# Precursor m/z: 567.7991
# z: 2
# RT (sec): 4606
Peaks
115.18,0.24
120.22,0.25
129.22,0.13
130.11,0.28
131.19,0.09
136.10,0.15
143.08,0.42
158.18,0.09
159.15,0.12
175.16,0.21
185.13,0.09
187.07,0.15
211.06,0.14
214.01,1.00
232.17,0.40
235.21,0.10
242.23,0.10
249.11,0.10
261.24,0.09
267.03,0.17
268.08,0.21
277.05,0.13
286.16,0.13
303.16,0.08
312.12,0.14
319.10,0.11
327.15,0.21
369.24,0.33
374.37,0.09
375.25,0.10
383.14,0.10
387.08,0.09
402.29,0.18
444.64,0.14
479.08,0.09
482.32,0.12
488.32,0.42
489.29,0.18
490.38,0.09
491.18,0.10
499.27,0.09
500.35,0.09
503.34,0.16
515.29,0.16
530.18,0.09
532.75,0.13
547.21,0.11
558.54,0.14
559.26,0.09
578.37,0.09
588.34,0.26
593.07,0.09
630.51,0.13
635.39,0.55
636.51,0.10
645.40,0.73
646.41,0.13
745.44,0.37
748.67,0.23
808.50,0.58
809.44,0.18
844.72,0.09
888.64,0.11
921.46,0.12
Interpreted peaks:
mz,ion
115.18,a1
136.10,Y immonium
143.08,b1
175.16,y1
214.01,b2
232.17,y2
327.15,b3
547.21,b5
588.34,y5
645.40,y6
646.41,y6 13C
808.50,y7
809.44,y7 13C
921.46,y8
First choice: [+43.0058]-VALYGLQDGR
Probability: 0.85
Other possibilities: something unlisted [0.15]
PTMs: carbamylation on the N-terminus
Elemental formula: C49H79N15O16
Mass error: +0.6 ppm
Explained intensity: 39%
Protein's organism: Methylorubrum extorquens
Measured neutral mass: 1133.584 Da

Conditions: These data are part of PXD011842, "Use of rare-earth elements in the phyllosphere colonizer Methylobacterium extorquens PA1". The analysed material came from Methylorubrum extorquens PA1. Sample conditions: strain: PA1; material: bacterial cells. Digestion was done with trypsin. Measured on Orbitrap Fusion (HCD). Fragment m/z values are accurate only to about 0.5.